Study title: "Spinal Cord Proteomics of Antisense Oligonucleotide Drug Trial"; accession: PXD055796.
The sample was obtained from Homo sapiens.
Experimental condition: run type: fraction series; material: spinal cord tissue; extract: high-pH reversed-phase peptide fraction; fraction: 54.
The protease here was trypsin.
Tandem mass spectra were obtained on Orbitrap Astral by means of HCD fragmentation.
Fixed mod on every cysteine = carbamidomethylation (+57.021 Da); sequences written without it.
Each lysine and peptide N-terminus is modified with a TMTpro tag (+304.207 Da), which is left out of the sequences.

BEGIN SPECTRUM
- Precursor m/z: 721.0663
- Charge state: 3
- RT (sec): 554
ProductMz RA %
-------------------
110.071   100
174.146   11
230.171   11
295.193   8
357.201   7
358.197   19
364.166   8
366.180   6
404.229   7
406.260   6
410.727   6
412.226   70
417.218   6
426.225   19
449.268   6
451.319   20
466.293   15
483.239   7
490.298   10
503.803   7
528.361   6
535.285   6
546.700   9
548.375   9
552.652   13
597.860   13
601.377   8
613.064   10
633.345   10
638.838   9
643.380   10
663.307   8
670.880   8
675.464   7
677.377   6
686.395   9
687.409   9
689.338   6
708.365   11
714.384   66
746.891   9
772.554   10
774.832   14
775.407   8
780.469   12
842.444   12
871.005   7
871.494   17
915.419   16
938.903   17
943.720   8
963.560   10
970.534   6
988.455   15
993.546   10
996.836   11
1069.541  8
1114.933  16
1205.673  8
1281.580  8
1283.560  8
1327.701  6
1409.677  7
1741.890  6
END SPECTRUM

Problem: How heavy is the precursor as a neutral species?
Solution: Neutral mass = 3 × (m/z − 1.00728) = 2160.177 Da.

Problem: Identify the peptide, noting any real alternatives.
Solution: SGQHHIFSFFAFK 0.99

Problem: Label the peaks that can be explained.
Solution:
imm(H): 110.071
int FFA: 366.180
b5-H2O++: 417.218
b5++: 426.225
b2: 449.268
y1: 451.319
b4: 714.384
b10++: 746.891
y5: 963.560

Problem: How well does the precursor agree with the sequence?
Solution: We calculate m/z 721.0661, so the error is +0.2 ppm.

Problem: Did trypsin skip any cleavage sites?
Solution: Missed cleavages: none.

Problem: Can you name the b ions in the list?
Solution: b2, b4, b5 and b10.

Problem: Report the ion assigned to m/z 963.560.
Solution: The peak at m/z 963.560 comes from y5, that is, the last 5 residues (FFAFK), charge 1+.